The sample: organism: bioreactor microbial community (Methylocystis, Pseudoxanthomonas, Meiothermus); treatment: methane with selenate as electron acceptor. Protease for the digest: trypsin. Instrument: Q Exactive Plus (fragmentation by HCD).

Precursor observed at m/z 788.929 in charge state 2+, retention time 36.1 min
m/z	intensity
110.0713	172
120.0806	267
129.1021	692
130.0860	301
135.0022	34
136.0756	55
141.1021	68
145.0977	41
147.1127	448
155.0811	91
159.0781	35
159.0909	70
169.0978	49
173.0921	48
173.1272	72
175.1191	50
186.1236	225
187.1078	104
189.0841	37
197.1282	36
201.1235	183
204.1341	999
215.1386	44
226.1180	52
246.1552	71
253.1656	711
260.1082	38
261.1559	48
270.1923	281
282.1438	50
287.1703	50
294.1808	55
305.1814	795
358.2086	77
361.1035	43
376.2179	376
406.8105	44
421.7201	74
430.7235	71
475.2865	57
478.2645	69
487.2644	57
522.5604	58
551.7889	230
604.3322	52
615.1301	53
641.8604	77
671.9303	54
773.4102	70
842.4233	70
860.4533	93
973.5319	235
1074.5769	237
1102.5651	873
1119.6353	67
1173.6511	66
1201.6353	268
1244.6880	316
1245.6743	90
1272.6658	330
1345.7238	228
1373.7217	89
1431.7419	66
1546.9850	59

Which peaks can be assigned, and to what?
120.0806 [F immonium], 129.1021 [y1-H2O], 130.0860 [y1-NH3], 145.0977 [internal AT-CO], 147.1127 [y1], 155.0811 [internal PG], 173.0921 [internal AT], 186.1236 [y2-H2O], 187.1078 [y2-NH3], 204.1341 [y2], 253.1656 [b2-NH3], 270.1923 [b2], 287.1703 [y3-H2O], 305.1814 [y3], 358.2086 [y4-H2O], 376.2179 [y4], 421.7201 [b8-H2O++], 430.7235 [b8++], 773.4102 [b7], 1201.6353 [b11], 1272.6658 [b12], 1345.7238 [a13], 1373.7217 [b13]

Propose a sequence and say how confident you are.
LRPGMFASVEIATGK
Assignment confidence: 99%

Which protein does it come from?
Efflux RND transporter periplasmic adaptor subunit (F7D13_12140, A0ABX6EIZ3, Methylocystis rosea), residues 276 to 290 (other genes whose proteins hold it: 1).

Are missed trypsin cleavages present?
No, none.

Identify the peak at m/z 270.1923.
You are looking at b2 at m/z 270.1923, which corresponds to the first 2 residues (LR), charge 1+.